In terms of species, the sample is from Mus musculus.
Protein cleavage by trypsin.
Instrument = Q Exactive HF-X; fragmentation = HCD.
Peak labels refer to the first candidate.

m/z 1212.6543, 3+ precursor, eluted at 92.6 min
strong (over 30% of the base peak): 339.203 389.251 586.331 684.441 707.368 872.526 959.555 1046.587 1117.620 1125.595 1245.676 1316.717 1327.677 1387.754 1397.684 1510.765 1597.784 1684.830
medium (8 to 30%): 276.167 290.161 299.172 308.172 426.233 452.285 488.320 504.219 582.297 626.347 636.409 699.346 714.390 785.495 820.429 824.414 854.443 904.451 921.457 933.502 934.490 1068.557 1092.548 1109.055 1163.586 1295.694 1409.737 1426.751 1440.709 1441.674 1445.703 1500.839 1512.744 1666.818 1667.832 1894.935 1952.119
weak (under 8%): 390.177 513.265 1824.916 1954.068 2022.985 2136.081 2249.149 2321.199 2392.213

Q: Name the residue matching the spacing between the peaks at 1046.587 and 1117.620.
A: The difference is 71.033, which corresponds to alanine (A), residue mass 71.037.

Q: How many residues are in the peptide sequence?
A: Peptide length = 36 residues.

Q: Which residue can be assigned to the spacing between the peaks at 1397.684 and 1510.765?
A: The distance between the peaks is 113.081, which fits the residue mass of leucine or isoleucine (L/I), 113.084.

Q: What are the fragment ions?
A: 276.167 [y2 +TR]; 389.251 [y3 +I]; 488.320 [y4 +V]; 684.441 [y6 +PV]; 785.495 [y7 +T]; 872.526 [y8 +S]; 959.555 [y9 +S]; 1046.587 [y10 +S]; 1117.620 [y11 +A]; 1245.676 [y12 +Q]; 1316.717 [y13 +A]; 1387.754 [y14 +A]; 1500.839 [y15 +L]; 1952.119 [y19]; 308.172 [b3 +HAV]; 820.429 [b8]; 1092.548 [b11 +TGN]; 1163.586 [b12 +A]; 582.297 [b12²⁺]; 1397.684 [b14 +YA]; 699.346 [b14²⁺]; 1510.765 [b15 +L]; 1597.784 [b16 +S]; 1684.830 [b17 +S]; 2136.081 [b21]; 1068.557 [b21²⁺]; 1295.694 [b26²⁺]; 290.161 [b3-H2O]; 904.451 [b9-NH3]; 1666.818 [b17-H2O]; 339.203 [internal PLQ]; 426.233 [internal SPLQ]; 452.285 [internal PLQL]; 513.265 [internal PTNSL]; 636.409 [internal PLQLLA]; 1667.832 [b17-H2O 13C]

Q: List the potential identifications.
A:
1. HAVPTNSLTGNAYALSSPLQLLAAQASSSTPVVITR - 99%

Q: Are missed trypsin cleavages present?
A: Zero missed sites.

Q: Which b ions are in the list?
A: b3, b8, b11, b12, b14, b15, b16, b17, b21 and b26.

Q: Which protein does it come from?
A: Forkhead box protein K1 (Foxk1, P42128), residues 614 to 649.